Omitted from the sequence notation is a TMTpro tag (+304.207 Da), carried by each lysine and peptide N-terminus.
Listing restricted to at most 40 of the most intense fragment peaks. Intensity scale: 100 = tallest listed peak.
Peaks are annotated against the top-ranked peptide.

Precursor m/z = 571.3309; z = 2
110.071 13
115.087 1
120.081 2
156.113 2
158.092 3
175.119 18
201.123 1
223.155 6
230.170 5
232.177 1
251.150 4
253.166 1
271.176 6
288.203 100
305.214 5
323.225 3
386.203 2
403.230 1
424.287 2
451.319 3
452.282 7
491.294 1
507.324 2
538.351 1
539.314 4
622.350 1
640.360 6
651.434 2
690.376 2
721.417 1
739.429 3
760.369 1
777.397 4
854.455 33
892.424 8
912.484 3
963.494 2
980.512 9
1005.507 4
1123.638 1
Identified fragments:
175.119 y1 +R
288.203 y2 +L
403.230 y3 +D
690.376 y6 +STV
452.282 b1 +F
539.314 b2 +S
640.360 b3 +T
739.429 b4 +V
854.455 b5 +D
158.092 y1-NH3
271.176 y2-NH3
386.203 y3-NH3
622.350 b3-H2O
721.417 b4-H2O
424.287 a1
201.123 internal TV
120.081 immonium F
305.214 tag ion
Peptide: FSTVDLR (prob. 98%)
Elemental formula: C45[13C]7H85N11[15N]2O15
Calculated monoisotopic mass: 1140.6464 Da
Explained intensity: 72%
Bonds covered: 6 of 6
From protein: Ribosome quality control complex subunit NEMF (Nemf, Q8CCP0)
Species: Mus musculus
Order taken from the database: none

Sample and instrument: The biological source of the sample is Mus musculus. Digest: trypsin. Instrument of acquisition: Orbitrap Fusion Lumos.